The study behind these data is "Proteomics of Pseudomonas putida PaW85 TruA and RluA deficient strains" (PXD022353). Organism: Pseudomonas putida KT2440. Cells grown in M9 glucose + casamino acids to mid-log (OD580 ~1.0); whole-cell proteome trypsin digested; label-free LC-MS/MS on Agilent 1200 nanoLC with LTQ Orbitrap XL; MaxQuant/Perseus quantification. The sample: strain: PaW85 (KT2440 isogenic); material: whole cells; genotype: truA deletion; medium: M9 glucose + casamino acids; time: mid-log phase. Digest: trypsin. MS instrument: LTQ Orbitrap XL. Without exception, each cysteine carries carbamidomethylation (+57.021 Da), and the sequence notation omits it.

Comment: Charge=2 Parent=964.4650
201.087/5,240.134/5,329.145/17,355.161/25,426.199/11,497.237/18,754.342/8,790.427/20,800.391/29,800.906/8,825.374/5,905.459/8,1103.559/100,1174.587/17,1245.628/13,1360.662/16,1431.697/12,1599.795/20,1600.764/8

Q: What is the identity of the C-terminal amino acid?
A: Lysine [K].

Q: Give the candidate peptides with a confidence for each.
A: AEQPAADAAPTN(deam)GALATTEK (prob. 0.98)

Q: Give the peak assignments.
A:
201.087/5 b2,240.134/5 internal PAA,329.145/17 b3,355.161/25 internal EQP,426.199/11 b4,497.237/18 b5,754.342/8 b8,790.427/20 y8,800.391/29 y17^2,800.906/8 ?,825.374/5 b9,905.459/8 y9,1103.559/100 y11,1174.587/17 y12,1245.628/13 y13,1360.662/16 y14,1431.697/12 y15,1599.795/20 y17,1600.764/8 ?

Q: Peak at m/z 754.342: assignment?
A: The signal at m/z 754.342 corresponds to b8, namely the first 8 residues (AEQPAADA), charge 1+.

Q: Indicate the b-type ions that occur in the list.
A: b2, b3, b4, b5, b8 and b9.

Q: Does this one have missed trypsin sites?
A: No missed sites.

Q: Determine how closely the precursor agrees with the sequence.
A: Compared with the calculated m/z (964.4658), the error amounts to -0.8 ppm.